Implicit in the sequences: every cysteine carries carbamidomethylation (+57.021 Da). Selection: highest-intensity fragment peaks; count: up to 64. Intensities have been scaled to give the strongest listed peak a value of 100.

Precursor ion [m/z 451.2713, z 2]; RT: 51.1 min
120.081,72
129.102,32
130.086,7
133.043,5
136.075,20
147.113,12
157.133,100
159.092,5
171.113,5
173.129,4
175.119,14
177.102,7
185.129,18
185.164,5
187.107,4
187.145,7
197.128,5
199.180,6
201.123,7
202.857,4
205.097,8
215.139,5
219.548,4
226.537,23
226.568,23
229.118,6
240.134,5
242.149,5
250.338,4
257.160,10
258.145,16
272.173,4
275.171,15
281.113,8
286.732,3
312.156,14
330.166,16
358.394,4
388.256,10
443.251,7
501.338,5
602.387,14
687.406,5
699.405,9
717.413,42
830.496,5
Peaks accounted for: y1 +K = 147.113, y2 +Q = 275.171, y3 +L = 388.256, y4 +L = 501.338, y5 +T = 602.387, y6 +D = 717.413, y7 +L = 830.496, b2 +AL = 185.129, y1-H2O = 129.102, y1-NH3 = 130.086, y2-H2O = 257.160, y2-NH3 = 258.145, y6-H2O = 699.405, a2 = 157.133, int TL-CO = 187.145, int TL-H2O = 197.128, int LD-CO = 201.123, int TL = 215.139, int LD = 229.118, int LQ = 242.149, int LDT-H2O = 312.156, int LDT = 330.166, int LDTL = 443.251
Best candidate: ALDTLLQK 0.99
Mods: none; Bonds covered: 7 of 7; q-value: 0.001; Protein: Fibronectin type-III domain-containing protein (CBS1_06750, A0ABX5QSF4); Observed mass: 900.528 Da; Specificity: one end was not made by the enzyme; Order taken from the database: none

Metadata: The specimen is from Fervidobacterium changbaicum. Conditions of this sample: strain: CBS-1; genome: CP026721. Enzyme: trypsin. Instrument: Orbitrap Exploris 480.